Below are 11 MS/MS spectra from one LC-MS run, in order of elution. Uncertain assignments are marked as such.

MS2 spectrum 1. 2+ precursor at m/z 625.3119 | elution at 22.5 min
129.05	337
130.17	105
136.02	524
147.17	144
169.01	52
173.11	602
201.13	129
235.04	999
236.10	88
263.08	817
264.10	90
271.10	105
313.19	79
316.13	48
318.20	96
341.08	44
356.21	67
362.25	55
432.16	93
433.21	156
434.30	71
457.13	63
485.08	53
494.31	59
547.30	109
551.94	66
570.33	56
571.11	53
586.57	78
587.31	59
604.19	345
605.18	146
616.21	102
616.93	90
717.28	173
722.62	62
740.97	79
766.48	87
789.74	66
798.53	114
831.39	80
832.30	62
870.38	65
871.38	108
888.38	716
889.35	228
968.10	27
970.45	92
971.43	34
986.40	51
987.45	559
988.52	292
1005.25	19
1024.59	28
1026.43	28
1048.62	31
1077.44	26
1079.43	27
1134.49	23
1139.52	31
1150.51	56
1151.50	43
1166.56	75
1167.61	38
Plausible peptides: not identified

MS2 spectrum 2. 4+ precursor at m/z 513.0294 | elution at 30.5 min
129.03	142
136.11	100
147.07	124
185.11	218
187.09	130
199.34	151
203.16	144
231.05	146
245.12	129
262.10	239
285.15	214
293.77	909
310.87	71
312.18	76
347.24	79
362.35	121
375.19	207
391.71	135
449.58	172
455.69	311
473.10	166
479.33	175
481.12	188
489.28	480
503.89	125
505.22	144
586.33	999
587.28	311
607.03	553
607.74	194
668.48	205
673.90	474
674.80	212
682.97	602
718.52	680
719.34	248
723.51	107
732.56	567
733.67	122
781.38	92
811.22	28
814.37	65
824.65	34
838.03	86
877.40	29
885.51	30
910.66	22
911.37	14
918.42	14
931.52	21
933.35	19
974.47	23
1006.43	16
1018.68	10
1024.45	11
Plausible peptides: {"DDTIGRVGRLHGSVPNLSR": "90%"}
Modifications: none
From protein: Oxysterol-binding protein (Osbpl7, A2A716)
Fragment ions:
129.03	142	unassigned
136.11	100	unassigned
147.07	124	unassigned
185.11	218	unassigned
187.09	130	unassigned
199.34	151	unassigned
203.16	144	unassigned
231.05	146	b2
245.12	129	y2-NH3 or y4^2
262.10	239	y2
285.15	214	unassigned
293.77	909	y5^2
310.87	71	unassigned
312.18	76	unassigned
347.24	79	unassigned
362.35	121	unassigned
375.19	207	y3
391.71	135	unassigned
449.58	172	unassigned
455.69	311	b13^3
473.10	166	unassigned
479.33	175	unassigned
481.12	188	unassigned
489.28	480	y4
503.89	125	unassigned
505.22	144	unassigned
586.33	999	y5
587.28	311	y5 iso1
607.03	553	y17^3
607.74	194	unassigned
668.48	205	unassigned
673.90	474	b13-H2O^2
674.80	212	unassigned
682.97	602	b13^2
718.52	680	unassigned
719.34	248	unassigned
723.51	107	b14-H2O^2
732.56	567	b14^2
733.67	122	unassigned
781.38	92	b15^2
811.22	28	unassigned
814.37	65	b8
824.65	34	unassigned
838.03	86	b16^2
877.40	29	unassigned
885.51	30	b17-H2O^2
910.66	22	unassigned
911.37	14	unassigned
918.42	14	unassigned
931.52	21	unassigned
933.35	19	unassigned
974.47	23	unassigned
1006.43	16	unassigned
1018.68	10	unassigned
1024.45	11	unassigned

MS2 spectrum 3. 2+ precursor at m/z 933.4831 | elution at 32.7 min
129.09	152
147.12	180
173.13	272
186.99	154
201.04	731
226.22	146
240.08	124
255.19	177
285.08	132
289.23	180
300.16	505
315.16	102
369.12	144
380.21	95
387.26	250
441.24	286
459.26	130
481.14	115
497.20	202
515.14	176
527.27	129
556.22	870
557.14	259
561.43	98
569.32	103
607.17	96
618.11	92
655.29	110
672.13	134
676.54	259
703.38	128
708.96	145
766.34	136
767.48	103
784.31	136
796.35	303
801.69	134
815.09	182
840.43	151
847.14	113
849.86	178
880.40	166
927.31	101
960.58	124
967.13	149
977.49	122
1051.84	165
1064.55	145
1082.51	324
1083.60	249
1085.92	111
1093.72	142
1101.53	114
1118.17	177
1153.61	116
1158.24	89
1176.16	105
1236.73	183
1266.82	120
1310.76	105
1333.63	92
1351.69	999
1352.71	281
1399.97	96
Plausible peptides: unidentified

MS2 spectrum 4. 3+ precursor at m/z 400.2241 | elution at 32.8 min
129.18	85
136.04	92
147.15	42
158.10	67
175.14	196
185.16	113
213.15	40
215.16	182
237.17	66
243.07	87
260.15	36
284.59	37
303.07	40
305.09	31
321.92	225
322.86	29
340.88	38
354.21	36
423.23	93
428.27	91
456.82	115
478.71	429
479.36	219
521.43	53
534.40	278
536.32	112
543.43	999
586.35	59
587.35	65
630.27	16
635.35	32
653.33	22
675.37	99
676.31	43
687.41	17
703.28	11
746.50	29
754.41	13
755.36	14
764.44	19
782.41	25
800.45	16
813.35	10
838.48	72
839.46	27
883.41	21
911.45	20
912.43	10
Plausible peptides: {"IETYRLTFR": "98%"}
Modifications: none
From protein: Microtubule-associated protein (Map4, A0A0G2JG35)
Fragment ions:
129.18	85	unassigned
136.04	92	immonium Y
147.15	42	unassigned
158.10	67	y1-NH3
175.14	196	y1
185.16	113	unassigned
213.15	40	unassigned
215.16	182	a2
237.17	66	unassigned
243.07	87	b2
260.15	36	unassigned
284.59	37	unassigned
303.07	40	unassigned
305.09	31	y2-NH3
321.92	225	unassigned
322.86	29	unassigned
340.88	38	unassigned
354.21	36	unassigned
423.23	93	y3
428.27	91	y6^2
456.82	115	unassigned
478.71	429	y7^2
479.36	219	unassigned
521.43	53	unassigned
534.40	278	y8-H2O^2
536.32	112	y4
543.43	999	y8^2
586.35	59	unassigned
587.35	65	unassigned
630.27	16	unassigned
635.35	32	unassigned
653.33	22	unassigned
675.37	99	y5-NH3
676.31	43	y5-NH3 iso1
687.41	17	unassigned
703.28	11	unassigned
746.50	29	unassigned
754.41	13	unassigned
755.36	14	unassigned
764.44	19	unassigned
782.41	25	unassigned
800.45	16	unassigned
813.35	10	unassigned
838.48	72	y6-NH3
839.46	27	y6-NH3 iso1
883.41	21	unassigned
911.45	20	unassigned
912.43	10	unassigned

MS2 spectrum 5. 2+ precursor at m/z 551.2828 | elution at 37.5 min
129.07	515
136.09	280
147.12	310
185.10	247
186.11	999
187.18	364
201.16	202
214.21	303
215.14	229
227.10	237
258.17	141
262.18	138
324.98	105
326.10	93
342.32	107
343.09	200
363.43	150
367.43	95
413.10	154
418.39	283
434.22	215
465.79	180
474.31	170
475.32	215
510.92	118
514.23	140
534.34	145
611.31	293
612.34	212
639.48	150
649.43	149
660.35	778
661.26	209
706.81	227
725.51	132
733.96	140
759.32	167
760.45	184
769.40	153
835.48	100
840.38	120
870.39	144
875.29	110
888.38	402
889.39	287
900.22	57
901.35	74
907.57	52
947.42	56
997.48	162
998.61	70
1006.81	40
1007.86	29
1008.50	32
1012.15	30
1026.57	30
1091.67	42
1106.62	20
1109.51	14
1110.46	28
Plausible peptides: {"NVEVPEWTK": "85%", "anything else": "15%"}
Modifications: none
From protein: AP-3 complex subunit beta-2 (Ap3b2, Q9JME5)
Fragment ions:
129.07	515	y1-H2O
136.09	280	unassigned
147.12	310	y1
185.10	247	unassigned
186.11	999	a2
187.18	364	unassigned
201.16	202	unassigned
214.21	303	b2
215.14	229	unassigned
227.10	237	unassigned
258.17	141	unassigned
262.18	138	unassigned
324.98	105	unassigned
326.10	93	unassigned
342.32	107	unassigned
343.09	200	b3
363.43	150	unassigned
367.43	95	unassigned
413.10	154	unassigned
418.39	283	unassigned
434.22	215	y3
465.79	180	unassigned
474.31	170	unassigned
475.32	215	unassigned
510.92	118	unassigned
514.23	140	unassigned
534.34	145	unassigned
611.31	293	unassigned
612.34	212	unassigned
639.48	150	unassigned
649.43	149	unassigned
660.35	778	y5
661.26	209	y5 iso1
706.81	227	unassigned
725.51	132	unassigned
733.96	140	unassigned
759.32	167	y6
760.45	184	unassigned
769.40	153	unassigned
835.48	100	unassigned
840.38	120	unassigned
870.39	144	y7-H2O
875.29	110	unassigned
888.38	402	y7
889.39	287	y7 iso1
900.22	57	unassigned
901.35	74	unassigned
907.57	52	unassigned
947.42	56	unassigned
997.48	162	unassigned
998.61	70	unassigned
1006.81	40	unassigned
1007.86	29	unassigned
1008.50	32	unassigned
1012.15	30	unassigned
1026.57	30	unassigned
1091.67	42	unassigned
1106.62	20	unassigned
1109.51	14	unassigned
1110.46	28	unassigned

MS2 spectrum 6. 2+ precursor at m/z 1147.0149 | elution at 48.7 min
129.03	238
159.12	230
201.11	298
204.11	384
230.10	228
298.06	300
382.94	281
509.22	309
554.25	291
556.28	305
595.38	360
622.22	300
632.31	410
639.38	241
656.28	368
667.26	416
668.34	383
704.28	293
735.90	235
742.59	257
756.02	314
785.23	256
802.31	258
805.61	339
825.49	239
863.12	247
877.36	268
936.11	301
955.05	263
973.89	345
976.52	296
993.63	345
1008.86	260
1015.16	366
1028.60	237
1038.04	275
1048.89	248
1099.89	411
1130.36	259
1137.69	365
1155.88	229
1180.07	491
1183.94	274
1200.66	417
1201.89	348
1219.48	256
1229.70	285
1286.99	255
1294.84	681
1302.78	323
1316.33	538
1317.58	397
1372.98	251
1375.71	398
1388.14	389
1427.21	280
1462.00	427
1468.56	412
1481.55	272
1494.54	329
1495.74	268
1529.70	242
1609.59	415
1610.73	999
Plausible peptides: {"LNDNGGLPPVSVDTEESHDSNP": "90%"}
Modifications: none
From protein: Neuronal-specific septin-3 (Septin3, Q9Z1S5)
Fragment ions:
129.03	238	unassigned
159.12	230	unassigned
201.11	298	unassigned
204.11	384	unassigned
230.10	228	y2
298.06	300	unassigned
382.94	281	unassigned
509.22	309	unassigned
554.25	291	b6-NH3
556.28	305	unassigned
595.38	360	unassigned
622.22	300	unassigned
632.31	410	unassigned
639.38	241	unassigned
656.28	368	y6
667.26	416	b7-NH3
668.34	383	unassigned
704.28	293	unassigned
735.90	235	unassigned
742.59	257	unassigned
756.02	314	unassigned
785.23	256	y7
802.31	258	unassigned
805.61	339	y15^2
825.49	239	unassigned
863.12	247	unassigned
877.36	268	unassigned
936.11	301	unassigned
955.05	263	unassigned
973.89	345	unassigned
976.52	296	unassigned
993.63	345	unassigned
1008.86	260	unassigned
1015.16	366	y9
1028.60	237	unassigned
1038.04	275	unassigned
1048.89	248	unassigned
1099.89	411	unassigned
1130.36	259	y10
1137.69	365	parent-H2O^2
1155.88	229	unassigned
1180.07	491	unassigned
1183.94	274	unassigned
1200.66	417	unassigned
1201.89	348	unassigned
1219.48	256	unassigned
1229.70	285	unassigned
1286.99	255	unassigned
1294.84	681	unassigned
1302.78	323	unassigned
1316.33	538	y12
1317.58	397	unassigned
1372.98	251	unassigned
1375.71	398	unassigned
1388.14	389	unassigned
1427.21	280	unassigned
1462.00	427	unassigned
1468.56	412	unassigned
1481.55	272	unassigned
1494.54	329	unassigned
1495.74	268	unassigned
1529.70	242	unassigned
1609.59	415	y15
1610.73	999	unassigned

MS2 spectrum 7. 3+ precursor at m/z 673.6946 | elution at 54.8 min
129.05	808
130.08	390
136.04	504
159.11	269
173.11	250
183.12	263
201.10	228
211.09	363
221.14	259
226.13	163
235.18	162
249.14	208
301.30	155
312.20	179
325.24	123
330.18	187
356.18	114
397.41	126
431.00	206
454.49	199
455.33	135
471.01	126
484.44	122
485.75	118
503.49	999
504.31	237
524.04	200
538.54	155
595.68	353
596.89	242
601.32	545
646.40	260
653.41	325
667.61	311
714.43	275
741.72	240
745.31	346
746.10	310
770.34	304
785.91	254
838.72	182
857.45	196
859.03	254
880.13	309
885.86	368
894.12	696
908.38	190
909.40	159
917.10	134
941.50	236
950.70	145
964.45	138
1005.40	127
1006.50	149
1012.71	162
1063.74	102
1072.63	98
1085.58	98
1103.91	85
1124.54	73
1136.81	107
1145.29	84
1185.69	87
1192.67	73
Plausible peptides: unidentified

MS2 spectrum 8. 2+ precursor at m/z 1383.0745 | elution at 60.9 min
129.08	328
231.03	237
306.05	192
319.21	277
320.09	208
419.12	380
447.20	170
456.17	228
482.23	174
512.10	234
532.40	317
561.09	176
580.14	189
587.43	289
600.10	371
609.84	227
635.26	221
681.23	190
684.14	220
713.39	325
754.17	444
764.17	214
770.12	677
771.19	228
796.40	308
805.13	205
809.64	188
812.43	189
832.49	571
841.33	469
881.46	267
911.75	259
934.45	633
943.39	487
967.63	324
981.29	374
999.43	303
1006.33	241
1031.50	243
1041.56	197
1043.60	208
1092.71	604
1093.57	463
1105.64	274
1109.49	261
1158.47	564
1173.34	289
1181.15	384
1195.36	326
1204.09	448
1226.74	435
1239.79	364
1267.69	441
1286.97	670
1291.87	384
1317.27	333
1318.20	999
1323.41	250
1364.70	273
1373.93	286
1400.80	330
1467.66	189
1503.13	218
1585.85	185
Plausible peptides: unknown

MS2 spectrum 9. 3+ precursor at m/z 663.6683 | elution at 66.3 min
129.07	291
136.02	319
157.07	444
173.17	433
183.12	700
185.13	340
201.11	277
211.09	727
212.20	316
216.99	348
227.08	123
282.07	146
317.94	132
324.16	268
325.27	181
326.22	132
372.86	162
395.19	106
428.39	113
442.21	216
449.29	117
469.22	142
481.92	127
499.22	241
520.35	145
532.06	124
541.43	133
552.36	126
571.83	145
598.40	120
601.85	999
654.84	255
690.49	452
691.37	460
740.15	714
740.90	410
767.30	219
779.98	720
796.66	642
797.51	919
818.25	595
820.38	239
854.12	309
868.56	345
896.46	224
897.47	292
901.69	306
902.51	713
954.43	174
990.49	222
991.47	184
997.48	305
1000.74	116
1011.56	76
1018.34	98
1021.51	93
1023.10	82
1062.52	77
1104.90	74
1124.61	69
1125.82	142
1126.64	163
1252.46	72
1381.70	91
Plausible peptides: unassigned

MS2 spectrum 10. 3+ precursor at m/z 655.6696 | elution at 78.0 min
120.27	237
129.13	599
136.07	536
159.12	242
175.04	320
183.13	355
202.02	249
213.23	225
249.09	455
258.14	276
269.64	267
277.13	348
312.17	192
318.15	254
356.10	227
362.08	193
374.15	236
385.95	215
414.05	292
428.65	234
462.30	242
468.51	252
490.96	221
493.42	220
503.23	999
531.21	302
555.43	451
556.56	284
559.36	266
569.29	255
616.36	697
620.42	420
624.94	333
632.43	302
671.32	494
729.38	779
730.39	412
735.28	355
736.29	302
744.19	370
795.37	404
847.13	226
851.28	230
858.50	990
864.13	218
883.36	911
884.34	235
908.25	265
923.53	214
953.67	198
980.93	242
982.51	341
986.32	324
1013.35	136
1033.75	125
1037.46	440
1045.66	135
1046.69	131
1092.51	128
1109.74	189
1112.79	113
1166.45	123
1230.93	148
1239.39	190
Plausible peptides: not identified

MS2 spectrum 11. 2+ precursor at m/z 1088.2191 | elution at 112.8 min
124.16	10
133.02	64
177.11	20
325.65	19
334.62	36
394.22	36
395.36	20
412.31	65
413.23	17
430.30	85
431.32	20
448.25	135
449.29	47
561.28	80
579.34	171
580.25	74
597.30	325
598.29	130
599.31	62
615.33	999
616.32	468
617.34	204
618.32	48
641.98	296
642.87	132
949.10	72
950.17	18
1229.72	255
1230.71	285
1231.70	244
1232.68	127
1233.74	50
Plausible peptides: no reliable match

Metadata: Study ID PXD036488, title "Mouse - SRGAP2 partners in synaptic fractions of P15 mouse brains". The material is from Mus musculus. Recorded for this sample: strain: Swiss; material: brain synaptic membrane fraction; time: postnatal day 15; extract: co-immunoprecipitation, on-bead tryptic digest. The enzyme used for digestion was trypsin. Instrument = Orbitrap Fusion; fragmentation = HCD. MS2 resolution: low (0.5 m/z tolerance).